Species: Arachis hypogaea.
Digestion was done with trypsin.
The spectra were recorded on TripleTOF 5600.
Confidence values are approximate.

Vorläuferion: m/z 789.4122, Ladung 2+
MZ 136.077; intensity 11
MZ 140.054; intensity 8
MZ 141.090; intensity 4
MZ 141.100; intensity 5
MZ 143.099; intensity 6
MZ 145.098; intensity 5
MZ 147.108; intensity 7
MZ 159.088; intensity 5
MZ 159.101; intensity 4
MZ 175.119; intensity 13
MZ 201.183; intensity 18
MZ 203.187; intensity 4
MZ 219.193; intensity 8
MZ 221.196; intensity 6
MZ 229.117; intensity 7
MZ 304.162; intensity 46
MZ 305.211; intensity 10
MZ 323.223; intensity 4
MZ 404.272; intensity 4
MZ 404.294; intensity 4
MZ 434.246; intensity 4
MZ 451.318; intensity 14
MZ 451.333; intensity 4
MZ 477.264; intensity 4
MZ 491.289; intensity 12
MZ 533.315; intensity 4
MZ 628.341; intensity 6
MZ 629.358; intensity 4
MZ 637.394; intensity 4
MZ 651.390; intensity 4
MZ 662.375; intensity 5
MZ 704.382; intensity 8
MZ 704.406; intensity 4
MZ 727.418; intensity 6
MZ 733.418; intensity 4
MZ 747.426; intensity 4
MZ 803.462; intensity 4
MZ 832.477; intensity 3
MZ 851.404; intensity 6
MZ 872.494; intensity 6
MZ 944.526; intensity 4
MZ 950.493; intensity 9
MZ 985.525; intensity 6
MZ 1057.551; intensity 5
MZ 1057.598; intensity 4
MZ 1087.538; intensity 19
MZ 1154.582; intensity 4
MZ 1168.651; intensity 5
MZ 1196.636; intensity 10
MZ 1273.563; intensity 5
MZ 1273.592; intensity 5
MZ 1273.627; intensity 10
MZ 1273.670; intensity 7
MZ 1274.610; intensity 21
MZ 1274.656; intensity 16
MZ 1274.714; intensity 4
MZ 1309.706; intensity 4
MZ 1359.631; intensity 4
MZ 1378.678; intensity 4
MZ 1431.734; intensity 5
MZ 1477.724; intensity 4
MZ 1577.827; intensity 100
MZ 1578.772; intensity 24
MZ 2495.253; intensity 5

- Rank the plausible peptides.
  1) [iTRAQ8plex]-WHVFWVDER: secure, 98%

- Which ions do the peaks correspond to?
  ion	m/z
y1	175.119
y2	304.162
tag ion	305.211
b1	491.289
b2	628.341
b3	727.418
y6	851.404
y8	1087.538
b7	1274.656

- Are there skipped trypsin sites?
  No.

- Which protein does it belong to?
  Probable 6-phosphogluconolactonase (Ahy_B09g098674, A0A444XRV6), residues 132 to 140.

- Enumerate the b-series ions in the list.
  b1, b2, b3 and b7.